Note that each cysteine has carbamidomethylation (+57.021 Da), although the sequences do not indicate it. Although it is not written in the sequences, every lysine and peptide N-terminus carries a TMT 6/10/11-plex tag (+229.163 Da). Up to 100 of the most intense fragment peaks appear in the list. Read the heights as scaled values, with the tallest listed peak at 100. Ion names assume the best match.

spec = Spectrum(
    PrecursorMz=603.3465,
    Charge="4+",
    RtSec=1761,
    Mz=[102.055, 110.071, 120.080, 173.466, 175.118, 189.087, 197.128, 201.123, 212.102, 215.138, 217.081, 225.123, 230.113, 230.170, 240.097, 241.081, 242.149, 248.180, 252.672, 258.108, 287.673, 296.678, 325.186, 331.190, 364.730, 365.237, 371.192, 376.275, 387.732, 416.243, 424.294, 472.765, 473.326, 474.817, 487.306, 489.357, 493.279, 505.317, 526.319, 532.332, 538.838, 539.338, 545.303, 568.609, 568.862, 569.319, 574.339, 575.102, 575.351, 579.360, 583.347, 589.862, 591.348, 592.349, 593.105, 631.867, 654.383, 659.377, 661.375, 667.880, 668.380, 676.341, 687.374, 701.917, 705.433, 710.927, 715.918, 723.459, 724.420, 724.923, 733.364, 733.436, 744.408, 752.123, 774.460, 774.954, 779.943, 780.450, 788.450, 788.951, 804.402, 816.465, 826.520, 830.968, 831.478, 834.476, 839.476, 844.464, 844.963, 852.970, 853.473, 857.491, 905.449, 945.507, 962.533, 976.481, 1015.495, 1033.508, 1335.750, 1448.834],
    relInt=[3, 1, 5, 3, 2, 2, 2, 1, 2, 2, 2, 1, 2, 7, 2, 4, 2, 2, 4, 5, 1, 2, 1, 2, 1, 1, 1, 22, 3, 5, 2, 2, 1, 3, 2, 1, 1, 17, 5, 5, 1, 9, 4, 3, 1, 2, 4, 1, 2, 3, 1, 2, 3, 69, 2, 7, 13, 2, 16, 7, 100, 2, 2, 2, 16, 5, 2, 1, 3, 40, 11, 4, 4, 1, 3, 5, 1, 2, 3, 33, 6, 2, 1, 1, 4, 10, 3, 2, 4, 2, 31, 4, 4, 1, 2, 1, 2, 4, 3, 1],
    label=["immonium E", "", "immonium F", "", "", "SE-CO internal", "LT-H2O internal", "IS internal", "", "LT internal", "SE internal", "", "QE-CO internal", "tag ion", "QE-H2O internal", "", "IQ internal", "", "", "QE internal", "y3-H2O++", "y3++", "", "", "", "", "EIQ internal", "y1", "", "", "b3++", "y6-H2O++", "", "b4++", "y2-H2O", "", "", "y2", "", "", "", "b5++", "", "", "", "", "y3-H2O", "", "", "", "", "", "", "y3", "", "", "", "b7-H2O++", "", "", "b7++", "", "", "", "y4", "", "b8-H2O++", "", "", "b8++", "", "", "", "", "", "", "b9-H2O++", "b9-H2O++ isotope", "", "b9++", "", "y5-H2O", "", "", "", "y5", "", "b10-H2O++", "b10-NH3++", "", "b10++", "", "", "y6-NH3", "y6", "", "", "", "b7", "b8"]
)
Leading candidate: FKLTEEEIQEISEK, 99%
PTMs: only the fixed ones | Formula: C100[13C]12H183N20[15N]3O34 | Calculated mass: 2409.3611 Da | Precursor mass error: -1.8 ppm | Share of listed intensity explained: 68% | Protein: Alpha-keto ester reductase-like protein (CTHT_0006030, G0RYA8) | Location: 271-284 | Protein's organism: Chaetomium thermophilum | Precursor neutral mass: 2409.357 Da | Residues whose order the peaks leave open: F1-L3

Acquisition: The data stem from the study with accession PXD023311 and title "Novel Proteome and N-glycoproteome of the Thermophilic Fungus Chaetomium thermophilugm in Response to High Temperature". Taxonomy: Thermochaetoides thermophila. Recorded for this sample: strain: CGMCC 3.17990; material: mycelium; medium: CCM medium; time: 3 days growth; temperature: 30, 50 and 55 °C mixed in one TMT set; fraction: 11. Proteins were proteolysed with trypsin. Acquisition details: instrument Q Exactive Plus, fragmentation HCD.